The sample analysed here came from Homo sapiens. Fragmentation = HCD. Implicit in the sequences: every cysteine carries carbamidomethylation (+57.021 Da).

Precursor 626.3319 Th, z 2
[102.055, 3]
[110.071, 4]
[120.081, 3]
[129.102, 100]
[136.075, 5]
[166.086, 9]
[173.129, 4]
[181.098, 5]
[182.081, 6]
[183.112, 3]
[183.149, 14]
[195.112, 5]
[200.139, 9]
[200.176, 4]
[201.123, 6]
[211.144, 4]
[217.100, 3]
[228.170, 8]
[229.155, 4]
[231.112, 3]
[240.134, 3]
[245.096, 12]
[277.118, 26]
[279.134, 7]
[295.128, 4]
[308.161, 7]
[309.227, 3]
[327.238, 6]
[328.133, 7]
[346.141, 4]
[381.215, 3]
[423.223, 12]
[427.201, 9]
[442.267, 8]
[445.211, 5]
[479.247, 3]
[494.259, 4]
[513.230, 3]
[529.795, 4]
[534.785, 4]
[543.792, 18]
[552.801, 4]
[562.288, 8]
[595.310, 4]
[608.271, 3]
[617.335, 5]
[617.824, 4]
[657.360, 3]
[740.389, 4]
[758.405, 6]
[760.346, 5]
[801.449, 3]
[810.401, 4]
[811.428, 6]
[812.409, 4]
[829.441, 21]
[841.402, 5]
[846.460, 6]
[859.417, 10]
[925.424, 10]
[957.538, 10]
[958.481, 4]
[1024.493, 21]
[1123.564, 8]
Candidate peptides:
  KVVDNTTAKEF [99%]
Modifications: none
Molecular formula: C55H90N14O19
Monoisotopic mass: 1250.6507 Da
Precursor mass error: -1.1 ppm
Explained intensity: 47%
Order not shown by the fragments: N5-T6
Peak annotations: 102.055 is immonium E, 120.081 is immonium F, 166.086 is y_1, 200.139 is internal AK, 200.176 is a_2, 211.144 is b_2-NH3, 228.170 is b_2, 277.118 is y_2-H2O, 295.128 is y_2, 309.227 is b_3-H2O, 327.238 is b_3, 423.223 is y_3, 442.267 is b_4, 494.259 is y_4, 534.785 is b_10-H2O²⁺, 543.792 is b_10²⁺, 562.288 is y_10²⁺, 595.310 is y_5, 617.824 is precursor-NH3²⁺, 657.360 is b_6, 740.389 is b_7-H2O, 758.405 is b_7, 801.449 is a_8, 810.401 is y_7, 811.428 is b_8-H2O, 812.409 is b_8-NH3, 829.441 is b_8, 925.424 is y_8, 957.538 is b_9, 1024.493 is y_9, 1123.564 is y_10